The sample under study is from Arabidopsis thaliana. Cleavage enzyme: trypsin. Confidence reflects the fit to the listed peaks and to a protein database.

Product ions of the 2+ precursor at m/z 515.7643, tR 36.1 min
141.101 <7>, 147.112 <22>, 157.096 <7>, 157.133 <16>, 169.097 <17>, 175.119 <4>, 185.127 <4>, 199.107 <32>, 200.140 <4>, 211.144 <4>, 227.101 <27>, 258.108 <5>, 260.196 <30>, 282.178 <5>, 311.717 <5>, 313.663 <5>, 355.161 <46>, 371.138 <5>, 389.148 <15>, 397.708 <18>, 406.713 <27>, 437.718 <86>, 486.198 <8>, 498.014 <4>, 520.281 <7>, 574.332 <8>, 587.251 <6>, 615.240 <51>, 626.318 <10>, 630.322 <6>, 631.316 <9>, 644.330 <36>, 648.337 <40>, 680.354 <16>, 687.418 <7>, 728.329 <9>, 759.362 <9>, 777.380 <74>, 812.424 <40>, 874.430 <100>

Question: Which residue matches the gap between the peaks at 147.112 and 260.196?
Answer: The match is leucine or isoleucine (L/I): gap 113.084, residue mass 113.084.

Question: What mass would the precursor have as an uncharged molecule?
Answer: Subtract 1.00728 from the m/z and multiply the result by 2: 1029.514 Da.

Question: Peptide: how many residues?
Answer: The peptide has 9 residues.

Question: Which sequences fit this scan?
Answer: GVPEQMEIK
Reliability: 99%

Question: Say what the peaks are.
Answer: 147.11 is y1 | 157.10 is b2 | 199.11 is internal-PE-CO | 227.10 is internal-PE | 258.11 is internal-EQ | 260.20 is y2 | 355.16 is internal-PEQ | 371.14 is internal-EQM-H2O | 389.15 is internal-EQM | 437.72 is y7++ | 486.20 is internal-PEQM | 520.28 is y4 | 615.24 is internal-PEQME | 630.32 is y5-H2O | 631.32 is y5-NH3 | 648.34 is y5 | 728.33 is internal-PEQMEI | 759.36 is y6-H2O | 777.38 is y6 | 874.43 is y7

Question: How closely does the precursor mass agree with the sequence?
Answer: The m/z calculates to 515.7655, so the error is -2.4 ppm.

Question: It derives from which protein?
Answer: (thale cress) hypothetical protein (AT9943_LOCUS2835, A0A7G2DXR5), residues 310 to 318 (other genes whose proteins hold it: 5).

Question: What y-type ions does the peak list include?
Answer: y1, y2, y4, y5, y6 and y7.